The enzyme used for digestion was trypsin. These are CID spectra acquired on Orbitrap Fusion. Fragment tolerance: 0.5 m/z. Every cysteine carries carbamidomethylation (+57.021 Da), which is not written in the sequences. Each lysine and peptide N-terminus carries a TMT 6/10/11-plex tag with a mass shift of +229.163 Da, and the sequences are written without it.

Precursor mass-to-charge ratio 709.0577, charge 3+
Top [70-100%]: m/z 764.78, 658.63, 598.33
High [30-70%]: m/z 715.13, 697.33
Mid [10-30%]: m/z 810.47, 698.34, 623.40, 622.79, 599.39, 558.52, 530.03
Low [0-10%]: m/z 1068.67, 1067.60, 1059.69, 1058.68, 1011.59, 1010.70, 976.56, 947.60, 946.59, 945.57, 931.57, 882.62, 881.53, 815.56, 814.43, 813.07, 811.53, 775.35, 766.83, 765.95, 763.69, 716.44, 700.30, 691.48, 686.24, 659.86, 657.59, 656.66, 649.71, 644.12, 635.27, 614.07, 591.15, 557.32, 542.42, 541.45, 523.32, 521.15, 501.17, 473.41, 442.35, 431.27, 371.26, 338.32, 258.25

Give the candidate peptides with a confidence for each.
LVVSGEMIGEALVPYYR (confidence 0.99)

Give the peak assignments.
530.03 -> b8++ | 541.45 -> b3 | 542.42 -> b3 isotope | 558.52 -> b9++ | 598.33 -> y4 | 599.39 -> y4 isotope | 622.79 -> b10++ | 658.63 -> b11++ | 697.33 -> y5 | 698.34 -> y5 isotope | 715.13 -> b12++ | 764.78 -> b13++ | 810.47 -> y6 | 811.53 -> y6 isotope | 814.43 -> b6 | 815.56 -> b6 isotope | 881.53 -> y7 | 882.62 -> y7 isotope | 945.57 -> b7 | 946.59 -> b7 isotope | 1058.68 -> b8 | 1059.69 -> b8 isotope | 1067.60 -> y9 | 1068.67 -> y9 isotope